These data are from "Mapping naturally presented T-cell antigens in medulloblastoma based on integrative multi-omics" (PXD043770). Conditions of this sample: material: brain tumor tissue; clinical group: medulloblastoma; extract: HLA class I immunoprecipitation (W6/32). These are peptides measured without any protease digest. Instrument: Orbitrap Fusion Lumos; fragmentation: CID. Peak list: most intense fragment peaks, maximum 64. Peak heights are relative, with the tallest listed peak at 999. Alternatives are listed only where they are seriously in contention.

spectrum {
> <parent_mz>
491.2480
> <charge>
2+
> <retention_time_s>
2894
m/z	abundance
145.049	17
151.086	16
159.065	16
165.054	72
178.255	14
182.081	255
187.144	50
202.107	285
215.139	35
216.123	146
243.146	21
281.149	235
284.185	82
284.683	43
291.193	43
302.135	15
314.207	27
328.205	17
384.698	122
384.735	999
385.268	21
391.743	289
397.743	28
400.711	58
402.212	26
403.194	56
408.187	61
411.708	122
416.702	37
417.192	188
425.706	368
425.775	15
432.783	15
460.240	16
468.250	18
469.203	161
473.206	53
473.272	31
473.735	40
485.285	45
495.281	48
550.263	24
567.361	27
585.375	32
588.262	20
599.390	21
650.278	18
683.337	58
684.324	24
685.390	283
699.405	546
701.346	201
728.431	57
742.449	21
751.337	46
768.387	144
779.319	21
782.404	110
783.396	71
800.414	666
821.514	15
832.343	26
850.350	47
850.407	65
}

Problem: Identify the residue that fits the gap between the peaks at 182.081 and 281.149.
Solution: The gap is 99.068, which matches valine (V), residue mass 99.068.

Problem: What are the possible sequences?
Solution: TAEGQTIVY, 99%

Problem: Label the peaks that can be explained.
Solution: 182.081 [y(1) +Y] | 281.149 [y(2) +V] | 495.281 [y(4) +TI] | 302.135 [b(3) +TAE] | 588.262 [b(6) +GQT] | 701.346 [b(7) +I] | 800.414 [b(8) +V] | 469.203 [b(5)-H2O] | 683.337 [b(7)-H2O] | 684.324 [b(7)-NH3] | 782.404 [b(8)-H2O] | 314.207 [internal-TIV]

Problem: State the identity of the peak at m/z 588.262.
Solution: The annotation at m/z 588.262 is b(6), which stands for the first 6 residues (TAEGQT), charge 1+.

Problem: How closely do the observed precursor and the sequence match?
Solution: Against the calculated m/z of 491.2480, the error is 0.0 ppm.